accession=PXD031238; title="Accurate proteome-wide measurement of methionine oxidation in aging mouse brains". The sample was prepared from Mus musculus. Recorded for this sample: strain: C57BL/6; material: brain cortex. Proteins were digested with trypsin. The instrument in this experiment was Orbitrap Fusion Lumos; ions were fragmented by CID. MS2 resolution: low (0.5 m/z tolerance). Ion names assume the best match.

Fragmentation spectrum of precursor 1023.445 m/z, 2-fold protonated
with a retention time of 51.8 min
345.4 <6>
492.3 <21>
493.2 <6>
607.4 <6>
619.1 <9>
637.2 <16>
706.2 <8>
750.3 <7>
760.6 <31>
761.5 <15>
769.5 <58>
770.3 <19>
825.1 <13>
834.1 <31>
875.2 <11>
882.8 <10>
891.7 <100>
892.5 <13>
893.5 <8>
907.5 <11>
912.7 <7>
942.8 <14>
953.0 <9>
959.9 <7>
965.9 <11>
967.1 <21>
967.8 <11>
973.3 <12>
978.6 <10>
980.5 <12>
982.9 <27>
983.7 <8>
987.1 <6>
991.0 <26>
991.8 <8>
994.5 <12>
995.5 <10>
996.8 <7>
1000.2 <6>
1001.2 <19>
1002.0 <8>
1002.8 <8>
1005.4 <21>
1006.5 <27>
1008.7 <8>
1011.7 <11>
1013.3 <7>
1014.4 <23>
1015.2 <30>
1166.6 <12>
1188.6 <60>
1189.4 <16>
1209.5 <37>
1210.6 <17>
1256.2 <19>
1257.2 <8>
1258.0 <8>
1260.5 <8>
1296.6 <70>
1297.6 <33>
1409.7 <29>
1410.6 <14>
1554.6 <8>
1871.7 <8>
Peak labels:
345.4 y3
492.3 y4
493.2 y4 isotope
607.4 y5
619.1 b5-H2O
637.2 b5
750.3 b6
760.6 y13-H2O^2
769.5 y13^2
770.3 y6
825.1 y14-H2O^2
834.1 y14^2
891.7 y15^2
907.5 y7
967.1 y16^2
994.5 y8
1014.4 parent-H2O^2
1209.5 y10
1210.6 y10 isotope
1296.6 y11
1297.6 y11 isotope
1409.7 y12
1410.6 y12 isotope
1554.6 b13
1871.7 b16
Peptide call: LC[Trioxidation]DEQLSSQSHYDFGLR (0.85)
Mods: trioxidation on C2
Elemental formula: C85H128N24O33S
Monoisotopic mass: 2044.8796 Da
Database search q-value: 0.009
Protein: Cytoplasmic dynein 1 heavy chain 1 (Dync1h1, Q9JHU4)
Residues: 2073-2089
Protein's organism: Mus musculus
Stretches of unproven order: S8-Q9, G15-L16